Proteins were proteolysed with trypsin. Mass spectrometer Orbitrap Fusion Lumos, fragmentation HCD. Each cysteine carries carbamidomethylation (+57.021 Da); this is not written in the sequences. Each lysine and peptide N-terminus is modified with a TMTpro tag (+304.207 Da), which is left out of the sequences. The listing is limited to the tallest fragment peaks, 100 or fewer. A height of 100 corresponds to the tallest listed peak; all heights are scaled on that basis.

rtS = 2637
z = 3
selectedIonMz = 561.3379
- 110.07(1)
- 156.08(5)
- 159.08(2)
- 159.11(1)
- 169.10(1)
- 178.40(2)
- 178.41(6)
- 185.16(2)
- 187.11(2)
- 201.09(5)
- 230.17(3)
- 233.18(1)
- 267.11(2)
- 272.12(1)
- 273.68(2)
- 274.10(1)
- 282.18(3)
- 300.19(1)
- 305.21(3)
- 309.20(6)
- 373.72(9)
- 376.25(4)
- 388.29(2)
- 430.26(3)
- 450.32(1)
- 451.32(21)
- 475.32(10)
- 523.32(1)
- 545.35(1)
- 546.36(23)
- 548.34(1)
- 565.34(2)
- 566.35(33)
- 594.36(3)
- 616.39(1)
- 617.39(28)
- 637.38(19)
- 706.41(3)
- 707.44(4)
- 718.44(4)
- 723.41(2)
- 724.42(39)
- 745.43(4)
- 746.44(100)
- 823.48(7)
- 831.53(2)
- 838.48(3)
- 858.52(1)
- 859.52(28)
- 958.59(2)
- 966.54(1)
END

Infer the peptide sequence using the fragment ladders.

The 3+ precursor at m/z 561.3379 corresponds to a neutral mass of 1680.992 Da.

Here is the y series, read from the C-terminus and starting from water plus a proton (19.018):
y1 451.32: +432.30 = K(+304.21)
y2 566.35: +115.03 = D
y3 637.38: +71.03 = A
y4 724.42: +87.04 = S
y5 823.48: +99.06 = V
How far from the last y ion to MH+? 858.52 = a gap, left open

b ions: N-terminus first, starting mass one proton (1.007):
b1 376.25: +375.24 = A with the terminal +304.21
b2 475.32: +99.07 = V
b3 546.36: +71.04 = A
b4 617.39: +71.03 = A
b5 746.44: +129.05 = E
b6 859.52: +113.08 = L/I
b7 958.59: +99.07 = V

The matched peptide is AVAAELVSADK, calculated mass 1680.991 Da. These steps cannot tell L from I.

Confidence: almost certain
Fragment annotation: [(746.44, "b5"), (724.42, "y4"), (566.35, "y2"), (859.52, "b6"), (617.39, "b4"), (546.36, "b3"), (451.32, "y1"), (637.38, "y3"), (475.32, "b2"), (823.48, "y5"), (201.09, "internal AE"), (718.44, "a5"), (376.25, "b1"), (706.41, "y4-H2O"), (282.18, "internal LVS-H2O"), (305.21, "whole tag"), (187.11, "internal VS"), (159.08, "internal SA"), (831.53, "a6"), (958.59, "b7"), (272.12, "internal AAE"), (169.10, "internal VS-H2O"), (548.34, "y2-H2O"), (274.10, "internal SAD"), (159.11, "internal VS-CO"), (300.19, "internal LVS")]